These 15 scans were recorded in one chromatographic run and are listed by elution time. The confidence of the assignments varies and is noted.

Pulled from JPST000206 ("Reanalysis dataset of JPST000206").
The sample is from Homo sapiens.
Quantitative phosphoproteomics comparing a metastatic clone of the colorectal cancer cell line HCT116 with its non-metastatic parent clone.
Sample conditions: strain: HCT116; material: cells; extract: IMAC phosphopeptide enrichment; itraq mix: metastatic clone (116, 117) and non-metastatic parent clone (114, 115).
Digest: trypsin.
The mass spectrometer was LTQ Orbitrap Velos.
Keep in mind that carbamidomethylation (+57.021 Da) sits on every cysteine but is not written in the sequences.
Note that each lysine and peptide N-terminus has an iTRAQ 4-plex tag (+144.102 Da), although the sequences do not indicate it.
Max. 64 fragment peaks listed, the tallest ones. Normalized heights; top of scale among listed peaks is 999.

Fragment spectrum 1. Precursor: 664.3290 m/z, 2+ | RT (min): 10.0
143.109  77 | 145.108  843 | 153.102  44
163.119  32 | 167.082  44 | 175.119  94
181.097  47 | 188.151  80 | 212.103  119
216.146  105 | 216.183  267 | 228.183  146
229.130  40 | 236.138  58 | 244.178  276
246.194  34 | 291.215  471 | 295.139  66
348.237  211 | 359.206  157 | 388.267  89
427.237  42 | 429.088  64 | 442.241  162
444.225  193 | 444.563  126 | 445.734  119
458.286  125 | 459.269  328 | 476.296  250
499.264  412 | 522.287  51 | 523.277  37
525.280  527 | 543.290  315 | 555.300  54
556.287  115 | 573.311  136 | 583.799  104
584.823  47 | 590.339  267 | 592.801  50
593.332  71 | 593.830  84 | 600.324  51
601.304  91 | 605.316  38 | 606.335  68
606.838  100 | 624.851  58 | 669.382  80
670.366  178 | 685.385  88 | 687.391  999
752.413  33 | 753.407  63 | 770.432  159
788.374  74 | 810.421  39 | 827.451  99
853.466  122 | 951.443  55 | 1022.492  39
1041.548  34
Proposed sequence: VDT(ph)TPNQGK (60%); alternatively VDTT(ph)PNQGK (40%)
The doubt is over which residue is modified.
From protein: Ribosome-binding protein 1 (RRBP1, Q9P2E9)
Identified fragments for the leading candidate:
m/z 687.391: y5
m/z 145.108: whole tag
m/z 291.215: y1
m/z 459.269: y3-NH3
m/z 543.290: b4-H3PO4
m/z 244.178: b1
m/z 216.183: a1
m/z 590.339: y4
m/z 476.296: y3
m/z 348.237: y2
m/z 670.366: y5-NH3
m/z 442.241: b3-H3PO4
m/z 770.432: y6-H2O
m/z 359.206: b2
m/z 573.311: y4-NH3
m/z 458.286: y3-H2O
m/z 212.103: int. PN
m/z 951.443: y7-H2O

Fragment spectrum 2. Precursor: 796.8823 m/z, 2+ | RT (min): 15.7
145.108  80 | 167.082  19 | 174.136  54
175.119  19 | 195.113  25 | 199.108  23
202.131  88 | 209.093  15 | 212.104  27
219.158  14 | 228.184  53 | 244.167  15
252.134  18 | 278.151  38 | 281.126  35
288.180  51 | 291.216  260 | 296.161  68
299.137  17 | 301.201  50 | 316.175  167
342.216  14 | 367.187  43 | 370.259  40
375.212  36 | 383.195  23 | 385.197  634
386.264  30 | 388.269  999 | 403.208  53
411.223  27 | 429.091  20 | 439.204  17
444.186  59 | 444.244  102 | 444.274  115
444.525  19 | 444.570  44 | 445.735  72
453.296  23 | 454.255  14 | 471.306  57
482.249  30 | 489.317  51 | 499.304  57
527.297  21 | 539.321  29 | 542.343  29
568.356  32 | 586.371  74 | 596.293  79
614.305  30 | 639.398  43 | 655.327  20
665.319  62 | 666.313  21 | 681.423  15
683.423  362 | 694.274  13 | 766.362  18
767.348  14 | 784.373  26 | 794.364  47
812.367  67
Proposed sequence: GNS(ph)PNSEPPTPK (90%); alternatively GNSPNS(ph)EPPTPK (5%)
The doubt is over which residue is modified.
Chemical formula: C59[13C]6H106N17[15N]2O25P; Mass error: +0.9 ppm; From protein: Protein PRRC2A (PRRC2A, P48634)
Identified fragments for the leading candidate:
m/z 388.269: y2
m/z 385.197: b3-H3PO4
m/z 683.423: y5
m/z 291.216: y1
m/z 316.175: b2
m/z 202.131: b1
m/z 596.293: b5-H3PO4
m/z 586.371: y4
m/z 296.161: int. PPT
m/z 812.367: b7-H3PO4
m/z 471.306: y3-H2O
m/z 174.136: a1
m/z 489.317: y3
m/z 288.180: a2
m/z 370.259: y2-H2O
m/z 278.151: int. PPT-H2O
m/z 281.126: int. PNS-H2O
m/z 568.356: y4-H2O
m/z 482.249: b4-H3PO4
m/z 212.104: int. PN
m/z 195.113: int. PP
m/z 199.108: int. PT
m/z 299.137: int. PNS
m/z 694.274: b5

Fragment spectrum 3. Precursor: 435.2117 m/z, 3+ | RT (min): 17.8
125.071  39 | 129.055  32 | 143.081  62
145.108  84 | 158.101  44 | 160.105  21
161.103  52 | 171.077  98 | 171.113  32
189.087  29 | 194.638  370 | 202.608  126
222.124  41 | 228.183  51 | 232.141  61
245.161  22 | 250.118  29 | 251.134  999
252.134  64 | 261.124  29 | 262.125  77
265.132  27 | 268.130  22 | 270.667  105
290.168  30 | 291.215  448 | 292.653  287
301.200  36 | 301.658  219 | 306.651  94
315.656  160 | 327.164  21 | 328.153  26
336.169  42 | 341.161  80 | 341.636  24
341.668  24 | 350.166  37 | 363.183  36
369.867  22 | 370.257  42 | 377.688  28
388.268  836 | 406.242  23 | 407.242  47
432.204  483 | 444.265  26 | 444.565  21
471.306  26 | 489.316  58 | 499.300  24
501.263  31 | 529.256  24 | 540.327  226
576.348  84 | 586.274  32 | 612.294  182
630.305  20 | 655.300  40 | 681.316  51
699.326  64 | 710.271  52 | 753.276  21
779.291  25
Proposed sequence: SMS(ph)PTSTPK (99%)
Chemical formula: C46[13C]6H91N12[15N]2O20PS; Mass error: -0.1 ppm; From protein: Pre-mRNA cleavage complex 2 protein Pcf11 (PCF11, O94913)
Identified fragments:
m/z 388.268: y2
m/z 432.204: b3-H3PO4
m/z 291.215: y1
m/z 194.638: y2²⁺
m/z 576.348: y4
m/z 145.108: whole tag
m/z 232.141: b1
m/z 489.316: y3
m/z 710.271: b5-H2O
m/z 370.257: y2-H2O
m/z 363.183: b2
m/z 471.306: y3-H2O
m/z 529.256: b4-H3PO4
m/z 245.161: y3²⁺
m/z 630.305: b5-H3PO4

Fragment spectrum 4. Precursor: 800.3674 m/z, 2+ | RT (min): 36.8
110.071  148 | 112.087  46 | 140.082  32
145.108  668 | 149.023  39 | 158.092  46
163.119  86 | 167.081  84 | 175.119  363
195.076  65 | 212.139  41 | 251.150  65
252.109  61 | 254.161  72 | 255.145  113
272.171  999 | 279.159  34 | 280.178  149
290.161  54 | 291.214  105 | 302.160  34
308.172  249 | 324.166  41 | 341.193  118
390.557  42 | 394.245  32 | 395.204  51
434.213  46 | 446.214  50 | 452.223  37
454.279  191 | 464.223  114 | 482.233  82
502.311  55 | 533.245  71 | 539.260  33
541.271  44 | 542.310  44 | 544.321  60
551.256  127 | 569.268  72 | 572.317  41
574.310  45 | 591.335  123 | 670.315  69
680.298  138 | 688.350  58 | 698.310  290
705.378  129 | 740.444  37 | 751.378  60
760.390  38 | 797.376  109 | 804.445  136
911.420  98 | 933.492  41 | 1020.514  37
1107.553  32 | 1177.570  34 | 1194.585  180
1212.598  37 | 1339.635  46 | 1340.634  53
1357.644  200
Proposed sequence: YSSSEVNHLS(ph)PR (99%)
Chemical formula: C62[13C]3H103N19[15N]O25P; Mass error: -0.6 ppm; From protein: Discoidin, CUB and LCCL domain-containing protein 2 (DCBLD2, Q96PD2)
Identified fragments:
m/z 272.171: y2
m/z 145.108: whole tag
m/z 175.119: y1
m/z 698.310: b5
m/z 308.172: b1
m/z 454.279: y4-H3PO4
m/z 1194.585: y11-H3PO4
m/z 280.178: a1
m/z 110.071: imm(H)
m/z 680.298: b5-H2O
m/z 804.445: y7-H3PO4
m/z 705.378: y6-H3PO4
m/z 551.256: b4-H2O
m/z 591.335: y5-H3PO4
m/z 341.193: y3-H3PO4
m/z 464.223: b3-H2O
m/z 255.145: y2-NH3
m/z 797.376: b6
m/z 911.420: b7
m/z 482.233: b3
m/z 254.161: y2-H2O
m/z 569.268: b4
m/z 670.315: a5
m/z 251.150: int. HL
m/z 252.109: int. NH
m/z 751.378: prec-H3PO4²⁺
m/z 395.204: b2
m/z 112.087: imm(R-NH3)
m/z 158.092: y1-NH3
m/z 541.271: a4
m/z 933.492: y8-H3PO4
m/z 1020.514: y9-H3PO4
m/z 1107.553: y10-H3PO4

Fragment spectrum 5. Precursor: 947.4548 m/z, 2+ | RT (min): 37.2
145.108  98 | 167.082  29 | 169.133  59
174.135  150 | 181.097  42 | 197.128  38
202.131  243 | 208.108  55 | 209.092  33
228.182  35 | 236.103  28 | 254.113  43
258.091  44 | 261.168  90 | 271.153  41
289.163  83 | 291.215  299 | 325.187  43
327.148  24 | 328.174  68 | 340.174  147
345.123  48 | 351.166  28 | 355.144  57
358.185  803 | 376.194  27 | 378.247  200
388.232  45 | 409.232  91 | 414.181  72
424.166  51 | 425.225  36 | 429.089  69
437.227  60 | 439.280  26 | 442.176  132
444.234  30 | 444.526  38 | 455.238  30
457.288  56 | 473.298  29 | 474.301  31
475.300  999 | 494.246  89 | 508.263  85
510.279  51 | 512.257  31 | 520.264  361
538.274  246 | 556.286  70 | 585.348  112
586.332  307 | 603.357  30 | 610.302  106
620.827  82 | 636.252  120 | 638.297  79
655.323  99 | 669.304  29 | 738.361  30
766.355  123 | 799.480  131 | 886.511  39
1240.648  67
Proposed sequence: GSSPT(ph)PPCSPVQPSK (55%); alternatively GSS(ph)PTPPCSPVQPSK (40%)
The doubt is over which residue is modified.
From protein: Double-stranded RNA-binding protein Staufen homolog 2 (STAU2, Q9NUL3)
Identified fragments for the leading candidate:
m/z 475.300: y3
m/z 358.185: b3-H2O
m/z 586.332: y4-NH3
m/z 291.215: y1
m/z 202.131: b1
m/z 378.247: y2
m/z 174.135: a1
m/z 442.176: int. PPCS
m/z 799.480: y6
m/z 636.252: b5-H2O
m/z 585.348: y4-H2O
m/z 145.108: whole tag
m/z 261.168: a2
m/z 289.163: b2
m/z 620.827: y10²⁺
m/z 638.297: int. PPCSPV
m/z 556.286: b5-H3PO4
m/z 1240.648: y10
m/z 169.133: int. PV-CO
m/z 355.144: int. PPC
m/z 457.288: y3-H2O
m/z 345.123: int. PCS
m/z 258.091: int. PC
m/z 325.187: int. PVQ
m/z 271.153: b2-H2O
m/z 886.511: y7
m/z 197.128: int. PV
m/z 455.238: b4-H2O
m/z 603.357: y4
m/z 669.304: int. PCSPVQ
m/z 376.194: b3

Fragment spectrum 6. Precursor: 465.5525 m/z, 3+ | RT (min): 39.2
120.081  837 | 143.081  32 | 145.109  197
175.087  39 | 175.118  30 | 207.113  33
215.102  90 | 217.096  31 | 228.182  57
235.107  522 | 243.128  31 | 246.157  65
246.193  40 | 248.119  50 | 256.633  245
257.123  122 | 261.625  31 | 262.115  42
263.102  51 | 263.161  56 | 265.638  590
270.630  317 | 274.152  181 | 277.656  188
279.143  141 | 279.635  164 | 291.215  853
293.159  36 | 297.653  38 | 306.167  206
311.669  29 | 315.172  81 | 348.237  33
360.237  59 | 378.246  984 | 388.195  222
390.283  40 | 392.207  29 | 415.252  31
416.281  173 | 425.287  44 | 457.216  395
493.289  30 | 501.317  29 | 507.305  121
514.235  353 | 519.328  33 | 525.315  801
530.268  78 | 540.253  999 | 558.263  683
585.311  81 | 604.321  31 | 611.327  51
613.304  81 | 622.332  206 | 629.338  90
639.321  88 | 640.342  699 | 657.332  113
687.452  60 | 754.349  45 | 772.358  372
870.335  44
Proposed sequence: ENS(ph)TVDFSK (85%); alternatively ENST(ph)VDFSK (10%)
The doubt is over which residue is modified.
Chemical formula: C51[13C]6H92N13[15N]2O23P; Mass error: -1.0 ppm
Identified fragments for the leading candidate:
m/z 378.246: y2
m/z 291.215: y1
m/z 120.081: imm(F)
m/z 525.315: y3
m/z 640.342: y4
m/z 558.263: b4-H3PO4
m/z 235.107: int. FS
m/z 457.216: b3-H3PO4
m/z 772.358: b6-H3PO4
m/z 388.195: b2
m/z 622.332: y4-H2O
m/z 145.109: whole tag
m/z 274.152: b1
m/z 507.305: y3-H2O
m/z 657.332: b5-H3PO4
m/z 215.102: int. VD
m/z 246.157: a1
m/z 360.237: y2-H2O
m/z 263.161: y3²⁺
m/z 263.102: int. DF
m/z 870.335: b6
m/z 207.113: int. FS-CO
m/z 217.096: int. FS-H2O
m/z 311.669: y4-H2O²⁺

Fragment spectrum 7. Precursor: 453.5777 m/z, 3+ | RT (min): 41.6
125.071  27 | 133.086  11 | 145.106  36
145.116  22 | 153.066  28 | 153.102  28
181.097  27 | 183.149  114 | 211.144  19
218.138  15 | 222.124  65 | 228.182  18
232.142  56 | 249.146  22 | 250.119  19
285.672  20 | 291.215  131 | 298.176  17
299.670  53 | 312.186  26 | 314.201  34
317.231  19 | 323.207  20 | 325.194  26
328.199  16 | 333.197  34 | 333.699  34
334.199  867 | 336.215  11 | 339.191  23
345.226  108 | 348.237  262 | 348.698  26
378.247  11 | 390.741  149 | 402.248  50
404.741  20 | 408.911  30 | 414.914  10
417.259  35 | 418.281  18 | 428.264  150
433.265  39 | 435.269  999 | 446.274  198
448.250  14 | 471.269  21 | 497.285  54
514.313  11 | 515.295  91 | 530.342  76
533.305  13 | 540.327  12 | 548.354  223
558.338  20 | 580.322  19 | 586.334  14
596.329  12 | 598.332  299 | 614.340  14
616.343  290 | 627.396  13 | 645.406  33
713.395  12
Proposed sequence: SITST(ph)PLSGK (95%)
Chemical formula: C50[13C]6H100N13[15N]2O21P; Mass error: +1.1 ppm; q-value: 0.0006; From protein: Ankycorbin (RAI14, Q9P0K7)
Identified fragments:
m/z 435.269: y3
m/z 616.343: b5-H3PO4
m/z 348.237: y2
m/z 548.354: y4
m/z 446.274: b3
m/z 428.264: b3-H2O
m/z 291.215: y1
m/z 183.149: int. PL-CO
m/z 345.226: b2
m/z 515.295: b4-H2O
m/z 530.342: y4-H2O
m/z 232.142: b1
m/z 417.259: y3-H2O
m/z 314.201: y5-H2O²⁺
m/z 645.406: y5
m/z 323.207: y5²⁺
m/z 211.144: int. PL
m/z 317.231: a2
m/z 418.281: a3
m/z 298.176: int. PLS
m/z 218.138: y3²⁺
m/z 627.396: y5-H2O
m/z 533.305: b4
m/z 713.395: b6-H3PO4

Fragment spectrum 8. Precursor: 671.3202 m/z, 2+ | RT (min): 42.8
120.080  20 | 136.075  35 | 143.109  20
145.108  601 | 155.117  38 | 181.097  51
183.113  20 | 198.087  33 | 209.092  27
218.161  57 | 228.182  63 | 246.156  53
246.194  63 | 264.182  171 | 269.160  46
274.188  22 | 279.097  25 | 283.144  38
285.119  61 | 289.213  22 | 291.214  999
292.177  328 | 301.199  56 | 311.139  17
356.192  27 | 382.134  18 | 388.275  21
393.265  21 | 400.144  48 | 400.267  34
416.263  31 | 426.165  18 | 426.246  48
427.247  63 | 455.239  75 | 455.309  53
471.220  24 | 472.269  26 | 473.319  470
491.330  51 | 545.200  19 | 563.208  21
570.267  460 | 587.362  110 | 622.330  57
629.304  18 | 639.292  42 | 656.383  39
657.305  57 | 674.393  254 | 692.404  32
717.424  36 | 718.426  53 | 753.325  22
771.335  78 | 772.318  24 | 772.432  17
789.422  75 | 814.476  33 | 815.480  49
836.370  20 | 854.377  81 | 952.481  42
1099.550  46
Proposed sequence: FYDSNT(ph)VK (95%); alternatively FYDS(ph)NTVK (5%)
The doubt is over which residue is modified.
Chemical formula: C52[13C]6H89N12[15N]2O20P; Mass error: +0.1 ppm; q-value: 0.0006; From protein: Serine/threonine-protein kinase PAK 2 (PAK2, Q13177)
Identified fragments for the leading candidate:
m/z 291.214: y1
m/z 145.108: whole tag
m/z 473.319: y3-H3PO4
m/z 570.267: b3
m/z 292.177: b1
m/z 674.393: y5-H3PO4
m/z 264.182: a1
m/z 587.362: y4-H3PO4
m/z 854.377: b6-H3PO4
m/z 771.335: b5
m/z 455.239: b2
m/z 789.422: y6-H3PO4
m/z 427.247: a2
m/z 657.305: b4
m/z 622.330: prec-H3PO4²⁺
m/z 639.292: b4-H2O
m/z 952.481: y7-H3PO4
m/z 136.075: imm(Y)
m/z 279.097: int. YD
m/z 274.188: y1-NH3
m/z 753.325: b5-H2O
m/z 120.080: imm(F)
m/z 629.304: a4

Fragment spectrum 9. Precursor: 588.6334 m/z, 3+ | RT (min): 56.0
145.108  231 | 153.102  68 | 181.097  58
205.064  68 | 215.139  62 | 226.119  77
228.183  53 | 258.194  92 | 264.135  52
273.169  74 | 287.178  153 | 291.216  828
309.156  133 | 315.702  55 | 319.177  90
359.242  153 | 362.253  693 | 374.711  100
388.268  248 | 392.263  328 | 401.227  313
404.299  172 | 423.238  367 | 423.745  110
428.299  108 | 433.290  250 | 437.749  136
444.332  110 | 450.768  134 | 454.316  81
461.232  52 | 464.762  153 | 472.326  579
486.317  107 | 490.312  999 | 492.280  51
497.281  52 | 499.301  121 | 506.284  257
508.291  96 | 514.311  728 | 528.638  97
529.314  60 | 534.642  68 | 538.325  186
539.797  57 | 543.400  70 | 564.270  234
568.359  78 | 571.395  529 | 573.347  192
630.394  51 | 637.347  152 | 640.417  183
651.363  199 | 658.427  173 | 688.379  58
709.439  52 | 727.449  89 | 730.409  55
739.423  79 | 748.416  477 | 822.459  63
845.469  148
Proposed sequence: ITLVSSGS(ph)GTM(ox)GAAK (80%); alternatively ITLVSS(ph)GSGTM(ox)GAAK (15%)
The doubt is over which residue is modified.
From protein: Flotillin-1 (FLOT1, O75955)
Identified fragments for the leading candidate:
m/z 490.312: y4
m/z 291.216: y1
m/z 362.253: y2
m/z 472.326: b3
m/z 571.395: b4
m/z 433.290: y3
m/z 145.108: whole tag
m/z 573.347: y5-CH4SO
m/z 640.417: b5-H2O
m/z 658.427: b5
m/z 287.178: y5-CH4SO²⁺
m/z 359.242: b2
m/z 637.347: y5
m/z 444.332: a3
m/z 258.194: b1
m/z 319.177: y5²⁺
m/z 727.449: b6-H2O
m/z 454.316: b3-H2O
m/z 543.400: a4
m/z 205.064: int. M(ox)G
m/z 215.139: int. TL
m/z 461.232: y9-H3PO4²⁺

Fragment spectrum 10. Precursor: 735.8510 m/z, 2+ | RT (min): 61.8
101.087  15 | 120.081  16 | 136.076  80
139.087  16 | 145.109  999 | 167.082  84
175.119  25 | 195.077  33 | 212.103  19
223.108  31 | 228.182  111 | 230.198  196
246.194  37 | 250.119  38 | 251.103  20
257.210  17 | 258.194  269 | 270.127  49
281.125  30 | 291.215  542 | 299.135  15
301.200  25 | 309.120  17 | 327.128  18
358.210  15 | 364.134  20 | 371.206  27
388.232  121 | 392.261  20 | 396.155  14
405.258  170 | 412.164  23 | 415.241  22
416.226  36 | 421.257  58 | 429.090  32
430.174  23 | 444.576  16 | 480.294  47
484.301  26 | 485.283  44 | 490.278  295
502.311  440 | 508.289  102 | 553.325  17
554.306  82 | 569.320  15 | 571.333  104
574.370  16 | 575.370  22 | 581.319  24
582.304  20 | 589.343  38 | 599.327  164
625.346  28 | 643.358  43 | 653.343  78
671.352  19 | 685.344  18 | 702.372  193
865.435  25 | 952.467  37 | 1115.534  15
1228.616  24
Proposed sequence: IYSYMS(ph)PNK (99%)
Chemical formula: C58[13C]6H100N13[15N]2O20PS; Mass error: +0.3 ppm; From protein: N-lysine methyltransferase KMT5A (KMT5A, Q9NQR1)
Identified fragments:
m/z 145.109: whole tag
m/z 291.215: y1
m/z 502.311: y3
m/z 490.278: b3-H2O
m/z 258.194: b1
m/z 230.198: a1
m/z 702.372: y5-H3PO4
m/z 405.258: y2
m/z 388.232: y2-NH3
m/z 571.333: y4-H3PO4
m/z 508.289: b3
m/z 136.076: imm(Y)
m/z 653.343: b4-H2O
m/z 421.257: b2
m/z 480.294: a3
m/z 485.283: y3-NH3
m/z 643.358: a4
m/z 952.467: y7-H3PO4
m/z 223.108: int. YS-CO
m/z 484.301: y3-H2O
m/z 865.435: y6-H3PO4
m/z 251.103: int. YS
m/z 671.352: b4
m/z 212.103: int. PN
m/z 1115.534: y8-H3PO4

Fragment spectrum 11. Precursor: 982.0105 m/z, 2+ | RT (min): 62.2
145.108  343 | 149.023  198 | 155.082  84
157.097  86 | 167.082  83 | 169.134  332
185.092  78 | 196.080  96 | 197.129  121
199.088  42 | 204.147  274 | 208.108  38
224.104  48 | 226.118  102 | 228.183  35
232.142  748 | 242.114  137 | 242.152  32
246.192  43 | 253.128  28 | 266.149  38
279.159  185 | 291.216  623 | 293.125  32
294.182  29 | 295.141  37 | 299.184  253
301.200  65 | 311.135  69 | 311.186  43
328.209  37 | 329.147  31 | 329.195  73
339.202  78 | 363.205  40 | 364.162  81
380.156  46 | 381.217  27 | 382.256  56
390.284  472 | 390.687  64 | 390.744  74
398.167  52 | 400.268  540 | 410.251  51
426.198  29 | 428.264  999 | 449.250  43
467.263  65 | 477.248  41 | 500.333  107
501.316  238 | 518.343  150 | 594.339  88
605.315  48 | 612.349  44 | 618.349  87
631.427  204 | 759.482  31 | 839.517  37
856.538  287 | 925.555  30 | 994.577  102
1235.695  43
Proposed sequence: SPVPSPGSSS(ph)PQLQVK (65%); alternatively SPVPSPGSS(ph)SPQLQVK (15%); alternatively SPVPSPGS(ph)SSPQLQVK (15%)
The doubt is over which residue is modified.
From protein: MICAL-like protein 1 (MICALL1, Q8N3F8)
Identified fragments for the leading candidate:
m/z 428.264: b3
m/z 232.142: b1
m/z 291.216: y1
m/z 400.268: a3
m/z 390.284: y2
m/z 145.108: whole tag
m/z 169.134: int. PV-CO
m/z 856.538: y6
m/z 204.147: a1
m/z 501.316: y3-NH3
m/z 631.427: y4
m/z 518.343: y3
m/z 242.114: int. SPG
m/z 197.129: int. PV
m/z 500.333: y3-H2O
m/z 226.118: int. PQ
m/z 594.339: b5-H2O
m/z 157.097: int. PS-CO
m/z 155.082: int. PG
m/z 167.082: int. PS-H2O
m/z 185.092: int. PS
m/z 339.202: int. PQL
m/z 329.195: b2
m/z 301.200: a2
m/z 467.263: int. PQLQ
m/z 410.251: b3-H2O
m/z 224.104: int. SPG-H2O
m/z 612.349: b5
m/z 311.186: b2-H2O
m/z 839.517: y6-NH3
m/z 242.152: int. QL
m/z 759.482: y5
m/z 329.147: int. SPGS
m/z 925.555: y7-H3PO4
m/z 426.198: int. PSPGS
m/z 294.182: int. PVP
m/z 381.217: int. PVPS

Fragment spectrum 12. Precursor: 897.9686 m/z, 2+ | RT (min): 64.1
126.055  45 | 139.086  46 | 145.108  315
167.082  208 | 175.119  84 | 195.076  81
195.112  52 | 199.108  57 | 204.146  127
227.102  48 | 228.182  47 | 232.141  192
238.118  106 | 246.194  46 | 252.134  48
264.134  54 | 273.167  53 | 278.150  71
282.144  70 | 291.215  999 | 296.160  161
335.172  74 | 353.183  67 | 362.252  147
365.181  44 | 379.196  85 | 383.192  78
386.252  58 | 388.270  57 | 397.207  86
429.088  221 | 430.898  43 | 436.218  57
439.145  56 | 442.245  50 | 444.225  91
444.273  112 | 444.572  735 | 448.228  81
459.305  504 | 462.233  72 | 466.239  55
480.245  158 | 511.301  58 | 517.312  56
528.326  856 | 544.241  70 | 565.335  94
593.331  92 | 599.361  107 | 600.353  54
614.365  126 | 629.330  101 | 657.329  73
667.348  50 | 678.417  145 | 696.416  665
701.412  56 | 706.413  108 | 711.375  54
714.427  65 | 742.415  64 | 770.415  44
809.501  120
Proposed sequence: SPPTTM(ox)LLPAS(ph)PAK (99%)
Chemical formula: C71[13C]6H132N17[15N]2O25PS; Mass error: -0.9 ppm; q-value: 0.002; From protein: HMG domain-containing protein 4 (HMGXB4, Q9UGU5)
Identified fragments:
m/z 291.215: y1
m/z 528.326: y4-H3PO4
m/z 696.416: y6-H3PO4
m/z 459.305: y3
m/z 145.108: whole tag
m/z 232.141: b1
m/z 296.160: int. PPT
m/z 362.252: y2
m/z 204.146: a1
m/z 809.501: y7-H3PO4
m/z 599.361: y5-H3PO4
m/z 397.207: int. PPTT
m/z 657.329: int. PPTTM(ox)L
m/z 278.150: int. PPT-H2O
m/z 544.241: int. PPTTM(ox)
m/z 199.108: int. PT
m/z 711.375: b6-CH4SO
m/z 195.112: int. PP

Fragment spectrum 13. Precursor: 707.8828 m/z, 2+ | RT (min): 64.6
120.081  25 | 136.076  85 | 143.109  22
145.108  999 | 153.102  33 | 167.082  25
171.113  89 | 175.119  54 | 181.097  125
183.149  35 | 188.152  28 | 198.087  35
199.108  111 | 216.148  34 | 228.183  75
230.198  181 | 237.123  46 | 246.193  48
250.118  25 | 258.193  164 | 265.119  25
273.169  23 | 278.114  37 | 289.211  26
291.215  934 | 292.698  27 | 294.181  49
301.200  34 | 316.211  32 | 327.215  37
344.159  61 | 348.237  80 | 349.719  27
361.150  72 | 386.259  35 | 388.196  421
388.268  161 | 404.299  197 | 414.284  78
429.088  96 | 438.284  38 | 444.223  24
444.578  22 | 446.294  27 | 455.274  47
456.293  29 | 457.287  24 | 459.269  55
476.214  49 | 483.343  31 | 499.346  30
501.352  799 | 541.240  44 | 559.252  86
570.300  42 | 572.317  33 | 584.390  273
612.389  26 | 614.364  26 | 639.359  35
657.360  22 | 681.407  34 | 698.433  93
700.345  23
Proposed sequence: IPTYNT(ph)PLK (95%)
Chemical formula: C57[13C]6H104N13[15N]2O19P; Mass error: -0.1 ppm; From protein: Kinesin-like protein KIF23 (KIF23, Q02241)
Identified fragments:
m/z 145.108: whole tag
m/z 291.215: y1
m/z 501.352: y3
m/z 584.390: y4-H3PO4
m/z 404.299: y2
m/z 230.198: a1
m/z 258.193: b1
m/z 181.097: int. PT-H2O
m/z 199.108: int. PT
m/z 698.433: y5-H3PO4
m/z 171.113: int. PT-CO
m/z 136.076: imm(Y)
m/z 476.214: int. PTYN
m/z 237.123: int. TY-CO
m/z 438.284: b3-H2O
m/z 278.114: int. YN
m/z 483.343: y3-H2O
m/z 456.293: b3
m/z 292.698: y4-H3PO4²⁺
m/z 349.719: y5-H3PO4²⁺
m/z 265.119: int. TY
m/z 250.118: int. YN-CO

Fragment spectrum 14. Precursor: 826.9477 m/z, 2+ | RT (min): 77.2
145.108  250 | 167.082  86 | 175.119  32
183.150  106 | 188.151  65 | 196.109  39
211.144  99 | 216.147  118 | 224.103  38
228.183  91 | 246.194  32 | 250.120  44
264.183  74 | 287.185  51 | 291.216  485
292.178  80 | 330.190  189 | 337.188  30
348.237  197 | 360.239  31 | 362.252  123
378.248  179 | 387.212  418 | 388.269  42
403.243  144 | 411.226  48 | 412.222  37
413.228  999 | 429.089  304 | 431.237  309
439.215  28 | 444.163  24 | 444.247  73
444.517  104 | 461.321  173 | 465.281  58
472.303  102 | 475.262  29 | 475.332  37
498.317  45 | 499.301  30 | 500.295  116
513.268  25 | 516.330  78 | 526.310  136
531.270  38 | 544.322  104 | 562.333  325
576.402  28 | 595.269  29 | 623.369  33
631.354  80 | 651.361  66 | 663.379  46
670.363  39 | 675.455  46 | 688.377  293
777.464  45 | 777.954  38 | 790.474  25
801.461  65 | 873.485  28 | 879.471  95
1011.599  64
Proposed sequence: ANTIPIIGS(ph)PSSK (99%)
Chemical formula: C64[13C]6H122N17[15N]2O24P; Mass error: +1.1 ppm; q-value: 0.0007; From protein: Protein FAM13A (FAM13A, O94988)
Identified fragments:
m/z 413.228: b3-H2O
m/z 291.216: y1
m/z 562.333: y4
m/z 431.237: b3
m/z 688.377: y6-H3PO4
m/z 330.190: b2
m/z 378.248: y2
m/z 403.243: a3
m/z 526.310: b4-H2O
m/z 216.147: b1
m/z 183.150: int. IP-CO
m/z 544.322: b4
m/z 211.144: int. IP
m/z 631.354: y5-H3PO4
m/z 516.330: a4
m/z 188.151: a1
m/z 801.461: y7-H3PO4
m/z 1011.599: y9-H3PO4
m/z 465.281: y3
m/z 777.954: prec-H3PO4²⁺
m/z 623.369: b5-H2O
m/z 360.239: y2-H2O

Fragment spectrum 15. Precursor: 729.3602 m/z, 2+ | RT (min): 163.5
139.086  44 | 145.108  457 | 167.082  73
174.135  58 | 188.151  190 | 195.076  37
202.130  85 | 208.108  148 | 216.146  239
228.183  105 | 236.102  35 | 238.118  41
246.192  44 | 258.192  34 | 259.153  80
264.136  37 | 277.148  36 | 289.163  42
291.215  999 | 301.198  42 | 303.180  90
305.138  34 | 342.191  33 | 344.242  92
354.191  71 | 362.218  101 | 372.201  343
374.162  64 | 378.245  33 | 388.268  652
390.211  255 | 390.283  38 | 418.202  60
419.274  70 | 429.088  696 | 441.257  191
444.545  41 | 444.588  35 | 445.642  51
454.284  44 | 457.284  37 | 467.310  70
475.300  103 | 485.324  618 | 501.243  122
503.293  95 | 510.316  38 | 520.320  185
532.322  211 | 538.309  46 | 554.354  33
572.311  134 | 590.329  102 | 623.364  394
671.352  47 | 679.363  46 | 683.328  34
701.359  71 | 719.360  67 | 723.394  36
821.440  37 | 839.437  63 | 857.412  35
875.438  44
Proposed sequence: ASSLSESS(ph)PPK (80%); alternatively ASSLSES(ph)SPPK (15%)
The doubt is over which residue is modified.
From protein: LIM domain and actin-binding protein 1 (LIMA1, Q9UHB6)
Identified fragments for the leading candidate:
m/z 291.215: y1
m/z 388.268: y2
m/z 485.324: y3
m/z 145.108: whole tag
m/z 372.201: b3-H2O
m/z 390.211: b3
m/z 216.146: b1
m/z 188.151: a1
m/z 572.311: b5-H2O
m/z 475.300: a4
m/z 590.329: b5
m/z 362.218: a3
m/z 503.293: b4
m/z 303.180: b2
m/z 701.359: b6-H2O
m/z 467.310: y3-H2O
m/z 719.360: b6
m/z 875.438: b8-H3PO4